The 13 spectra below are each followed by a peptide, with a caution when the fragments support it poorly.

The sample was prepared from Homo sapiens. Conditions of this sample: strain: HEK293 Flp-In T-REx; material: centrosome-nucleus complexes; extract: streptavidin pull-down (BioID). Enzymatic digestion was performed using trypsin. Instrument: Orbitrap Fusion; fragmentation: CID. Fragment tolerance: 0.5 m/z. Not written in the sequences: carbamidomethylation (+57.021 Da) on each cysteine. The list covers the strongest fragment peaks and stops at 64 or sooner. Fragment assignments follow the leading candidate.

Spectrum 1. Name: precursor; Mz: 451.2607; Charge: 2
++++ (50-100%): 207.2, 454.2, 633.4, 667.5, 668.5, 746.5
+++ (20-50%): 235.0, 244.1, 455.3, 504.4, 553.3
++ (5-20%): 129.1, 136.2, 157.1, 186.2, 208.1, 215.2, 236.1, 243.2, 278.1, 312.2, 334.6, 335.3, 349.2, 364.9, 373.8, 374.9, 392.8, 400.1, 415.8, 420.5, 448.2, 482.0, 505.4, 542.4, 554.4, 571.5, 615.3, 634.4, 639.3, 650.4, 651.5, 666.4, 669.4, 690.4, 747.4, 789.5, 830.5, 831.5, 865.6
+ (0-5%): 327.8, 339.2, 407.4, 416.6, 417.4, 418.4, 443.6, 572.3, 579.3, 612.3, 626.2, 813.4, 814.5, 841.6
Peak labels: 244.1 is y2 +PK, 454.2 is y4 +PL, 553.3 is y5 +V, 667.5 is y6 +N, 830.5 is y7 +Y, 415.8 is y7²⁺, 235.0 is b2 +AY, 349.2 is b3 +N, 448.2 is b4 +V, 129.1 is y1-H2O, 339.2 is y3-H2O, 650.4 is y6-NH3, 813.4 is y7-NH3, 207.2 is a2, 136.2 is imm. Y, 455.3 is y4+i
Possible peptides:
- AYNVPLPK, 99%
Monoisotopic mass: 900.5069 Da | Precursor mass error: -0.1 ppm | Species: Homo sapiens | Termini: one end was not made by the enzyme

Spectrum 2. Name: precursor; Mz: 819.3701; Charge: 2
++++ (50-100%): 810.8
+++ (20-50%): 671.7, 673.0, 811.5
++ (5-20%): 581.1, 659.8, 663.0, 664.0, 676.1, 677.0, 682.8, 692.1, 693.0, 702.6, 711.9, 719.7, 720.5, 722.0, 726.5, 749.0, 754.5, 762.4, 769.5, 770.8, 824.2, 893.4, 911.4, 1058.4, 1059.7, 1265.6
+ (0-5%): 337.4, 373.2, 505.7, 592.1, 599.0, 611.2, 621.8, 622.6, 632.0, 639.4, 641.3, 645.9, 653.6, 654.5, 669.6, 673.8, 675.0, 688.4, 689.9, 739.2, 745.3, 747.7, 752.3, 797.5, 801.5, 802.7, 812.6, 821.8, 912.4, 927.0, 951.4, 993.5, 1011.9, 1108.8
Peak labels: 824.2 is y8, 719.7 is y13²⁺, 911.4 is y9 or b8, 810.8 is precursor-H2O²⁺
Possible peptides:
- QAHDQFSPFSSSSGR, 40%
- another sequence or form, 60%

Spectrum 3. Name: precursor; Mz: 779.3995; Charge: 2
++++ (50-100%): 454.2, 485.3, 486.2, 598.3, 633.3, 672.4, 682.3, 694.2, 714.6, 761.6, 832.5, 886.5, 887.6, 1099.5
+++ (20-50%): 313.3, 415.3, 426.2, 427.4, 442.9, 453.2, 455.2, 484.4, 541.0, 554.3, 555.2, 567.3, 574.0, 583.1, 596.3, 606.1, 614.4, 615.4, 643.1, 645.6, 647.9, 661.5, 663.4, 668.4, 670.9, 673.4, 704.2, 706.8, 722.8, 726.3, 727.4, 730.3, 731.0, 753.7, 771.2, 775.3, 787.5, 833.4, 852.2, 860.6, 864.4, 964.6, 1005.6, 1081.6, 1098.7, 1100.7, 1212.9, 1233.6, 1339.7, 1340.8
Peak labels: 672.4 is y6, 832.5 is y7 +C, 313.3 is b3 +IQA, 426.2 is b4 +L, 554.3 is b5 +Q, 886.5 is b8 +TAC, 1098.7 is b10 +PD, 1339.7 is b12 +LQ, 1081.6 is b10-NH3, 673.4 is y6+i, 833.4 is y7+i
Possible peptides:
- IQALQTACPDLQLS, 80%
- another sequence or form, 20%

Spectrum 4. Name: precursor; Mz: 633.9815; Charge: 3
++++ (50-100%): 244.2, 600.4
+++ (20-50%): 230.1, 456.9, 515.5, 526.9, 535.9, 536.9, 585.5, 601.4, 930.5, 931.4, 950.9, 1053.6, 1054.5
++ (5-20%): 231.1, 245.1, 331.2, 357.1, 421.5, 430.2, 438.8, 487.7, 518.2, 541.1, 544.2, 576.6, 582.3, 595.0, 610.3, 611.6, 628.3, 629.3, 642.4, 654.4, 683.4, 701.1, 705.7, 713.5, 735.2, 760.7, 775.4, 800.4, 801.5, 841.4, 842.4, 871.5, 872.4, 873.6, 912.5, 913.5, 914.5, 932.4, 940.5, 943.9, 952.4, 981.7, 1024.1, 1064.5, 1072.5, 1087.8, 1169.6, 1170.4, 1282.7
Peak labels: 244.2 is y2 +PQ, 331.2 is y3 +S, 600.4 is y6 +PAT, 713.5 is y7 +L, 871.5 is y9 +GT, 230.1 is b2 +TQ, 930.5 is b10, 515.5 is b11²⁺ +V, 735.2 is b16²⁺, 582.3 is y6-H2O, 841.4 is b9-H2O, 842.4 is b9-NH3, 912.5 is b10-H2O, 456.9 is b10-H2O²⁺, 1169.6 is b13-H2O, 585.5 is b13-H2O²⁺, 1282.7 is b14-H2O, 628.3 is precursor-H2O³⁺, 601.4 is y6+i
Possible peptides:
- TQPSSGVDSAVGTLPATSPQ, 90%
Monoisotopic mass: 1898.9222 Da | Precursor mass error: +0.3 ppm | Species: Homo sapiens | Termini: one end was not made by the enzyme

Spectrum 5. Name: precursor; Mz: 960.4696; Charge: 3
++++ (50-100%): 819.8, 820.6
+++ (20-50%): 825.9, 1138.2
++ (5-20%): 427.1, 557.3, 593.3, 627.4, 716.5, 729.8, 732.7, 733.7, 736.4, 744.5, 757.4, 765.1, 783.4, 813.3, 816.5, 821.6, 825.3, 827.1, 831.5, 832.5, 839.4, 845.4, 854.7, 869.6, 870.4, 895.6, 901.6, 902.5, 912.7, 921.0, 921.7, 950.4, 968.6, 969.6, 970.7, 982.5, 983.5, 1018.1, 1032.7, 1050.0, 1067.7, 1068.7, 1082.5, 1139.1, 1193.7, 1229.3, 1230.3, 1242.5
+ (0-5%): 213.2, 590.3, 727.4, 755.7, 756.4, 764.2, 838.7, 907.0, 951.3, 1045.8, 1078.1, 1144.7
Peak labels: 593.3 is y6, 982.5 is y9 +YPE, 213.2 is b2 +VL, 756.4 is b7, 869.6 is b8 +L, 968.6 is b9 +V, 1067.7 is b10 +V, 727.4 is b14-H2O²⁺, 627.4 is a6, 983.5 is y9+i, 1068.7 is b10+i
Possible peptides:
- VLEPSETLVVSSETPTEVYPEPSTSTT, 90%
Monoisotopic mass: 2878.3859 Da | Precursor mass error: +0.4 ppm | Species: Homo sapiens | Termini: one end was not made by the enzyme

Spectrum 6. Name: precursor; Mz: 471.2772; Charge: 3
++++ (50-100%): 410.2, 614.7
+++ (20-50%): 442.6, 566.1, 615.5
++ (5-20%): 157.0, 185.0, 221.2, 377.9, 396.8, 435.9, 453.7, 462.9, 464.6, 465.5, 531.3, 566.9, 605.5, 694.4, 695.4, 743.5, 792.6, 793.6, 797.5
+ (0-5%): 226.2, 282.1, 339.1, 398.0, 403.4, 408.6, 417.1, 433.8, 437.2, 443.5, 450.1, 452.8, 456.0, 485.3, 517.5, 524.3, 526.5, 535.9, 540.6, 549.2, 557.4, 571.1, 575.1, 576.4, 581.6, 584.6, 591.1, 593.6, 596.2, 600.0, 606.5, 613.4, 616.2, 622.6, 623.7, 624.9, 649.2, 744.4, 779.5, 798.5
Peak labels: 792.6 is y7, 396.8 is y7²⁺, 566.1 is y10²⁺ +PQI, 377.9 is y10³⁺, 614.7 is y11²⁺ +P, 442.6 is y12³⁺ +P, 185.0 is b2 +SP, 282.1 is b3 +P, 410.2 is y3-H2O or y11³⁺
Possible peptides:
- SPPPQIPPGLRPR, 99%
Monoisotopic mass: 1410.8096 Da | Precursor mass error: +0.1 ppm | Species: Homo sapiens | Termini: one end was not made by the enzyme

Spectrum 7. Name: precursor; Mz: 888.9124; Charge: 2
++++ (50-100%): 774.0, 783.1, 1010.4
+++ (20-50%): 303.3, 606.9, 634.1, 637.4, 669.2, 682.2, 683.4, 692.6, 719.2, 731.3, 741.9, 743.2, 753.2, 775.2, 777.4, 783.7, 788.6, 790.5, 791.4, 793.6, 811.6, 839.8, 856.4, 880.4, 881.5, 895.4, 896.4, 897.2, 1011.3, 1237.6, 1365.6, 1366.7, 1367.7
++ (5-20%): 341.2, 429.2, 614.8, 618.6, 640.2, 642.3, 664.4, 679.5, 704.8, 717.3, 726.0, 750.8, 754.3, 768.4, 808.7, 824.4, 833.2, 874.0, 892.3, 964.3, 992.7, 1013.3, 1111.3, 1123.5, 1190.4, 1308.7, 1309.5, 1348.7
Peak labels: 303.3 is y2 +QR, 634.1 is y5 +SED, 895.4 is y7 +TC, 1010.4 is y8 +D, 1123.5 is y9 +I, 1237.6 is y10 +N, 1308.7 is y11 +A, 1365.6 is y12 +G, 683.4 is y12²⁺, 719.2 is y13²⁺ +A, 783.1 is y14²⁺ +Q, 341.2 is b3 +LVQ, 637.4 is b7-NH3, 1011.3 is y8+i, 1366.7 is y12+i
Possible peptides:
- LVQAGANIDTCSEDQR, 99%
Monoisotopic mass: 1775.8108 Da | Precursor mass error: -0.3 ppm | Species: Homo sapiens | Termini: one end was not made by the enzyme

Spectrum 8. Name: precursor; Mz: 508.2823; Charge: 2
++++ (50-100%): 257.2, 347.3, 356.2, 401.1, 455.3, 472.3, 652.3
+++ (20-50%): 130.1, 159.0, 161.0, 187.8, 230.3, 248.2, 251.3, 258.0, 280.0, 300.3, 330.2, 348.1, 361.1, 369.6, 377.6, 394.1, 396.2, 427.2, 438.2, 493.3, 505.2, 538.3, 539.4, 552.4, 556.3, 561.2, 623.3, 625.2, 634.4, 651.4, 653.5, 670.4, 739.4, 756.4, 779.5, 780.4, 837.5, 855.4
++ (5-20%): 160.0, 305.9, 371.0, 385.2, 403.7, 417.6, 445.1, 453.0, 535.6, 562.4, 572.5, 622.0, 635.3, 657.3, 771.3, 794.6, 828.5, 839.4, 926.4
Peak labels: 161.0 is y2 +AA, 347.3 is y3 +W, 561.2 is y5 +TI, 257.2 is b3 +AGQ, 356.2 is b4 +V, 455.3 is b5 +V, 556.3 is b6 +T, 855.4 is b8 +IW, 926.4 is b9 +A, 438.2 is b5-NH3, 538.3 is b6-H2O, 159.0 is imm. W
Possible peptides:
- AGQVVTIWAA, 99%
Monoisotopic mass: 1014.5498 Da | Precursor mass error: +0.2 ppm | Species: Homo sapiens | Termini: one end was not made by the enzyme

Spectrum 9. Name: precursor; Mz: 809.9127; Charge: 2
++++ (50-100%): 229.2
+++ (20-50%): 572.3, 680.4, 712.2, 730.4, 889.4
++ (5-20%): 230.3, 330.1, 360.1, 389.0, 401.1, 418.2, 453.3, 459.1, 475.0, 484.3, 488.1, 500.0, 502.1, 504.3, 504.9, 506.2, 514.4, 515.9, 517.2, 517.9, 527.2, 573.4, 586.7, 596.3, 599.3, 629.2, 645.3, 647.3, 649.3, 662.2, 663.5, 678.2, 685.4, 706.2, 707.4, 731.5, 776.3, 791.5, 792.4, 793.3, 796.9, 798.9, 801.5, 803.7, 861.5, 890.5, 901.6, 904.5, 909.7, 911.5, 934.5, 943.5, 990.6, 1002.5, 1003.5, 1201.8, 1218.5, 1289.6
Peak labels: 229.2 is y2 +PL, 401.1 is y4 +AT, 730.4 is y7 +ISE, 934.5 is y9 +GF, 459.1 is b4, 572.3 is b5 +I, 685.4 is b6 +L, 889.4 is b8 +GF, 1002.5 is b9 +I, 1218.5 is b11 +SE, 1289.6 is b12 +A, 599.3 is y6-H2O, 861.5 is a8, 330.1 is b3 or y3, 573.4 is b5+i, 731.5 is y7+i, 890.5 is b8+i
Possible peptides:
- VDDEILGFISEATPL, 99%
Monoisotopic mass: 1617.8138 Da | Precursor mass error: -1.8 ppm | Species: Homo sapiens | Termini: one end was not made by the enzyme

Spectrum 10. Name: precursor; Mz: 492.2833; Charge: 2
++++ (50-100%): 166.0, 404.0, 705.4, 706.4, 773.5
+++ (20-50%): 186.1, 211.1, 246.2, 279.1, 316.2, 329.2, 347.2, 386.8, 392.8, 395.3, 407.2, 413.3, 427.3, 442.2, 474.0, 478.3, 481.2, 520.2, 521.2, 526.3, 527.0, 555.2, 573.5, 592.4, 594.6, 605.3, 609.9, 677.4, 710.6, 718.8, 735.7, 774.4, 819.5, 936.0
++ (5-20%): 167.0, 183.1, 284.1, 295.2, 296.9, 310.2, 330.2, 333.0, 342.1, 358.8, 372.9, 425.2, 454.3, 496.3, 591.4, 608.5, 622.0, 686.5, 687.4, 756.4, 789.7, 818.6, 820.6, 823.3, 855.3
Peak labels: 166.0 is y1 +M(+15.99), 279.1 is y2 +L, 773.5 is y7, 211.1 is b2 +LP, 407.2 is b4 +PV, 520.2 is b5 +L, 591.4 is b6 +A, 705.4 is b7 +N, 818.6 is b8 +L, 756.4 is y7-NH3, 573.5 is b6-H2O, 687.4 is b7-H2O, 183.1 is a2, 677.4 is a7
Possible peptides:
- LPPVLANLM(+15.99), 99%
Monoisotopic mass: 982.5521 Da | Precursor mass error: -0.1 ppm | Species: Homo sapiens | Termini: one end was not made by the enzyme

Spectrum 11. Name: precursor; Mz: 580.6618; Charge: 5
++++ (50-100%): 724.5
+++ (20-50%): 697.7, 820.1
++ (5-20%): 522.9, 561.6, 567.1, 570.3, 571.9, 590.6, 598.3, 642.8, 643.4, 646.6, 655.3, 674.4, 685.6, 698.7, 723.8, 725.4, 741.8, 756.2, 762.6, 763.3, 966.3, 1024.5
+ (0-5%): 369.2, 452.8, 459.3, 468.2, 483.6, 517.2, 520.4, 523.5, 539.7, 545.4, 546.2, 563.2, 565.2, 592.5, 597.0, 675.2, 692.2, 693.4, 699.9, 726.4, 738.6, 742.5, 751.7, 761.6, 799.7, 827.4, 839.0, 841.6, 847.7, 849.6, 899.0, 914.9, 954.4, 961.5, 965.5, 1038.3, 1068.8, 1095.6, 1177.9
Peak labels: none
Possible peptides: not identified

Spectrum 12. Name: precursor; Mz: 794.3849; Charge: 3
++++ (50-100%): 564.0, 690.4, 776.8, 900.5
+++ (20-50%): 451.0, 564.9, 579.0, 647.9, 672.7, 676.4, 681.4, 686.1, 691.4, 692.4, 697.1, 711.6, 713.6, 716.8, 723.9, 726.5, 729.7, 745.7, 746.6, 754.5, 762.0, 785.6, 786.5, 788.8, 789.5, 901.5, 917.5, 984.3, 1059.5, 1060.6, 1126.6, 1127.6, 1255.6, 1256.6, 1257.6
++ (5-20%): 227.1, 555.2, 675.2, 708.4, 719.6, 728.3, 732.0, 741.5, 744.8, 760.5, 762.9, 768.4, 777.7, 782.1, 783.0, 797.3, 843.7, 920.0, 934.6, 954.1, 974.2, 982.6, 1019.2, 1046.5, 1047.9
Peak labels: 690.4 is y6, 900.5 is y8 +PL, 451.0 is y8²⁺, 1126.6 is y10 +PQ(+0.98), 564.0 is y10²⁺, 726.5 is y13²⁺ +EPV, 984.3 is y17²⁺, 1059.5 is b9, 579.0 is b10²⁺ +P, 1255.6 is b11 +V, 741.5 is b13²⁺ +PQ(+0.98), 788.8 is precursor-H2O³⁺, 691.4 is y6+i, 901.5 is y8+i, 1127.6 is y10+i
Possible peptides:
- VSEVEEEKEPVPQ(+0.98)PLPSDDTR, 70%
- another sequence or form, 30%

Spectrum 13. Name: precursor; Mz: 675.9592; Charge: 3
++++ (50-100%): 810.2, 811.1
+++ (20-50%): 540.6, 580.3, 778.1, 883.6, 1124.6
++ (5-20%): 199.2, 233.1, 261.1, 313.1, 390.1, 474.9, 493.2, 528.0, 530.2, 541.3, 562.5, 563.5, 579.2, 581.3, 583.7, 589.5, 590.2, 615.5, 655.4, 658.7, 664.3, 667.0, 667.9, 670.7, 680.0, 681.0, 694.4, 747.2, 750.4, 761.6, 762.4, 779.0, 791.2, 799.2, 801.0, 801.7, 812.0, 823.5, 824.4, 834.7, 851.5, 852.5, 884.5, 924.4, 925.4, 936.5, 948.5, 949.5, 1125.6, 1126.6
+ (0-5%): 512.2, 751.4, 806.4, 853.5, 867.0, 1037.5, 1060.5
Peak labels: 493.2 is y4, 580.3 is y5 +S, 750.4 is y7 +GI, 851.5 is y8 +T, 948.5 is y9 +P, 474.9 is y9²⁺, 680.0 is y13²⁺, 761.6 is y14²⁺ +Y, 810.2 is y15²⁺ +P, 883.6 is y16²⁺ +F, 261.1 is b2 +EM, 801.0 is y15-H2O²⁺, 390.1 is b3-H2O, 1060.5 is b9-H2O, 233.1 is a2, 581.3 is y5+i, 751.4 is y7+i
Possible peptides:
- EMFPYEASTPTGISASCR plus a sodium ion in place of a proton (+21.982 Da), site not determined, 90%
Species: Homo sapiens